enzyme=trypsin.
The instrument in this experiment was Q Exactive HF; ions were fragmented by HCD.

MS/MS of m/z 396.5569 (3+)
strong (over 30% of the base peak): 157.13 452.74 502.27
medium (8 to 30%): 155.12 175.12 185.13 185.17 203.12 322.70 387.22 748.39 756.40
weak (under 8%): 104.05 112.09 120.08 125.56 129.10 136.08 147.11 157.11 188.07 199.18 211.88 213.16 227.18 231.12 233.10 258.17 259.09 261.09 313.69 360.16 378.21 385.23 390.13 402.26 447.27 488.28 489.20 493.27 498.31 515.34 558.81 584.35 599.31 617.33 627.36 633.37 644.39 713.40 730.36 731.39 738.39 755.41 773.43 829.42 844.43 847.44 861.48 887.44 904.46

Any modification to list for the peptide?
No modifications to list.

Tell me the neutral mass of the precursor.
First m/z − 1.00728, then × 3: 1186.649 Da.

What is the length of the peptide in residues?
Its length is 10 residues.

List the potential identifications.
AIVMEEIARR
Match confidence: 99%

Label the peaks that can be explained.
  502.27 y8²⁺
  157.13 a2
  452.74 y7²⁺
  175.12 y1
  203.12 internal VM-CO
  185.13 b2
  756.40 y6-NH3
  185.17 internal IV-CO
  387.22 y6²⁺
  322.70 y5²⁺
  258.17 y4²⁺
  887.44 y7-NH3
  231.12 internal VM
  773.43 y6
  627.36 y5-NH3
  104.05 imm M
  261.09 internal ME
  498.31 y4-NH3
  558.81 y9²⁺
  385.23 y3-NH3
  213.16 internal IV
  644.39 y5
  390.13 internal MEE
  233.10 internal ME-CO
  904.46 y7
  402.26 y3
  515.34 y4
  112.09 imm R-NH3
  259.09 internal EE
  378.21 y6-H2O²⁺
  360.16 internal VME
  313.69 y5-H2O²⁺
  755.41 y6-H2O
  493.27 y8-H2O²⁺
  157.11 y1-H2O
  489.20 internal VMEE

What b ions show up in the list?
b2.

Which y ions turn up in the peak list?
y1, y3, y4, y5, y6, y7, y8 and y9.

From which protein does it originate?
Acyl-CoA dehydrogenase, short-chain specific (acdB, Q188I5), residues 68 to 77.